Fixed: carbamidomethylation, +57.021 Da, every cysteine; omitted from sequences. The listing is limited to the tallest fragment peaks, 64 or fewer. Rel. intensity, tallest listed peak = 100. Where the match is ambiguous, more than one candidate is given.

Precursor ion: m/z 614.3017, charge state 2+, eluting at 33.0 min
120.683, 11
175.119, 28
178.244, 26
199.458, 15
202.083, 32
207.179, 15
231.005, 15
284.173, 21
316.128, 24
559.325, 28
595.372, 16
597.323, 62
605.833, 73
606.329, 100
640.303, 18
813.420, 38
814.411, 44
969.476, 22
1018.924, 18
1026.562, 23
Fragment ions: y2 = 284.173, y7 = 813.420, b2 = 202.083, b3 = 316.128
First choice: SNNVLDETAHK 90%
Precursor error: -0.2 ppm | Intensity explained: 18% | Source protein: Nicotinic receptor-associated protein 4 (nra-4, H2KYE0) | Organism: Caenorhabditis elegans | Stretches of unproven order: S1-N2, L5-A9, H10-K11

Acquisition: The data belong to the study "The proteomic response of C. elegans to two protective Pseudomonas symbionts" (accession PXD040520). Source species: Caenorhabditis elegans. The sample: material: whole body; genotype: wild type; treatment: Escherichia coli OP50 (control); time: 12 h post L4 (young adult); medium: peptone-free medium plates. Digestion: trypsin. Fragment spectra were generated by HCD and measured on Orbitrap Fusion Lumos.